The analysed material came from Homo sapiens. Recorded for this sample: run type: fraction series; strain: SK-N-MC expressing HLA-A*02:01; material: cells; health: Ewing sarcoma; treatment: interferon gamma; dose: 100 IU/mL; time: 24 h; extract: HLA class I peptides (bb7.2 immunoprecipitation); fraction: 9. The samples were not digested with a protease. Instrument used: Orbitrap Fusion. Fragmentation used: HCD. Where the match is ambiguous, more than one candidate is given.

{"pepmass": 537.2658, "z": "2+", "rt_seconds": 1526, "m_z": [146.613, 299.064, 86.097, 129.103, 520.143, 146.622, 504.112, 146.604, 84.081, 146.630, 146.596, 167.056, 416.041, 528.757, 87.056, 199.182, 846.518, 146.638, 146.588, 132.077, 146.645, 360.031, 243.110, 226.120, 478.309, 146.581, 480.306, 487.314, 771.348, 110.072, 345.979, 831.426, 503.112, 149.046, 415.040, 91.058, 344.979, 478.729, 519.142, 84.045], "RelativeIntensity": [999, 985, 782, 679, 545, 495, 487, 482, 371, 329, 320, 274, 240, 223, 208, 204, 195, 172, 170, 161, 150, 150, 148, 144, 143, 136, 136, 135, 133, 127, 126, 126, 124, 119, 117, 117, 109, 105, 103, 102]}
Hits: {"NQDEINKNV": "good, 90%"}
Mods: none
Molecular formula: C43H72N14O18
Calculated monoisotopic mass: 1072.5149 Da
Bond coverage: 2 of 8
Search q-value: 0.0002
Neutral mass: 1072.517 Da
Order not fixed by the main ion series: N1-Q2, D3-N8
Ions assigned:
84.045 → Imm-E-H2O
84.081 → Imm-K-NH3
86.097 → Imm-L/I
87.056 → a1
243.110 → b2
478.729 → b8(2+)
528.757 → prec-NH3(2+)
831.426 → y7